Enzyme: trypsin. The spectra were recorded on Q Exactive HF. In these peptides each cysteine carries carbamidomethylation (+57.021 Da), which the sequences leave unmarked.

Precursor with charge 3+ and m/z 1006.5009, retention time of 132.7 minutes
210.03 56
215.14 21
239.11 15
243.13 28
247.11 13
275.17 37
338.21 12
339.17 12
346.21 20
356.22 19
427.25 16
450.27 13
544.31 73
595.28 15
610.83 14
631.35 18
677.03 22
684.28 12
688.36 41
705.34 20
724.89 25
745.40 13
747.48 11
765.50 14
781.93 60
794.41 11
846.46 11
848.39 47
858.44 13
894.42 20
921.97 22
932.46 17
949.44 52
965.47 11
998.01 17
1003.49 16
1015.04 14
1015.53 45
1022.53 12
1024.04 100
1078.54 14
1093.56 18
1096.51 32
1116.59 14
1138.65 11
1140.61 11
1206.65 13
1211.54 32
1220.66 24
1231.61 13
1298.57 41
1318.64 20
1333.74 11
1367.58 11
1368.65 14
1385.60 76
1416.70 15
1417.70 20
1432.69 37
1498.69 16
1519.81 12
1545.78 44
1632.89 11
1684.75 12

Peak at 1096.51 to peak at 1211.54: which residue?
Spacing 115.03 -> aspartate (D), residue mass 115.03.

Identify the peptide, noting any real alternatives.
ELLAKPIGPDDAIDALSSDFTCGSPTAAGK
ID confidence: almost certain

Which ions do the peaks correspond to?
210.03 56 unknown
215.14 21 a2
239.11 15 unknown
243.13 28 b2
247.11 13 unknown
275.17 37 y3
338.21 12 b3-H2O
339.17 12 unknown
346.21 20 y4
356.22 19 b3
427.25 16 b4
450.27 13 unknown
544.31 73 y6
595.28 15 unknown
610.83 14 b12(2+)
631.35 18 y7
677.03 22 unknown
684.28 12 unknown
688.36 41 y8
705.34 20 unknown
724.89 25 b14(2+)
745.40 13 unknown
747.48 11 b7-H2O
765.50 14 b7
781.93 60 unknown
794.41 11 unknown
846.46 11 unknown
848.39 47 y9
858.44 13 unknown
894.42 20 unknown
921.97 22 unknown
932.46 17 unknown
949.44 52 y10
965.47 11 unknown
998.01 17 unknown
1003.49 16 unknown
1015.04 14 unknown
1015.53 45 unknown
1022.53 12 unknown
1024.04 100 unknown
1078.54 14 unknown
1093.56 18 unknown
1096.51 32 y11
1116.59 14 unknown
1138.65 11 unknown
1140.61 11 unknown
1206.65 13 unknown
1211.54 32 y12
1220.66 24 b12
1231.61 13 unknown
1298.57 41 y13
1318.64 20 unknown
1333.74 11 b13
1367.58 11 y14-H2O
1368.65 14 unknown
1385.60 76 y14
1416.70 15 unknown
1417.70 20 unknown
1432.69 37 unknown
1498.69 16 y15
1519.81 12 b15
1545.78 44 unknown
1632.89 11 b16
1684.75 12 y17

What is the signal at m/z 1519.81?
The ion at m/z 1519.81 is b15, corresponding to the first 15 residues (ELLAKPIGPDDAIDA), charge 1+.

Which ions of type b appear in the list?
b2, b3, b4, b7, b12, b13, b14, b15 and b16.

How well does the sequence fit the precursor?
Error +3.6 ppm vs. calculated m/z 1006.4973.